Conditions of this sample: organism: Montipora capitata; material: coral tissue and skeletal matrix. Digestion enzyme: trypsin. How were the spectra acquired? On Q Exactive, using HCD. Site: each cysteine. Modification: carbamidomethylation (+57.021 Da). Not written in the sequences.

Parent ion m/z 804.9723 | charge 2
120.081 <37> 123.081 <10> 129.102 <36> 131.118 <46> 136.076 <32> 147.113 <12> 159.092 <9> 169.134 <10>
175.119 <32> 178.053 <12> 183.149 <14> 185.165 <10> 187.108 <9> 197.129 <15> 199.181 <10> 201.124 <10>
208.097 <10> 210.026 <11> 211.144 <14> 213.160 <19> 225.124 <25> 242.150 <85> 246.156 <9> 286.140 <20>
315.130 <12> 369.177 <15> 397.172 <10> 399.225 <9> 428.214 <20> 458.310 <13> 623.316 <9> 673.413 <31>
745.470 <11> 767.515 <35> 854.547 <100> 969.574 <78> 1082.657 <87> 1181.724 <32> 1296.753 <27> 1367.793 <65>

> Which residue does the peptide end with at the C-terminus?
R, that is, arginine.

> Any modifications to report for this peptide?
Yes, record deamidation on N7.

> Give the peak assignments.
y1+ +R = 175.119, y2+ +A = 246.156, y4+ +LV = 458.310, y7+ +PLV = 767.515, y8+ +S = 854.547, y9+ +N[+0.9840] = 969.574, y10+ +L = 1082.657, y11+ +V = 1181.724, y12+ +D = 1296.753, y13+ +A = 1367.793, b2+ +LQ = 242.150, b4+ +AD = 428.214, b2-NH3+ = 225.124, internal-PL-CO = 183.149, internal-VL-CO = 185.165, internal-PL = 211.144, internal-VL = 213.160, internal-ADV = 286.140, internal-QAD = 315.130, internal-ADVL = 399.225

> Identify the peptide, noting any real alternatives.
LQADVLN[+0.9840]SPLVLVAR - 99%

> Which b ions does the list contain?
b2 and b4.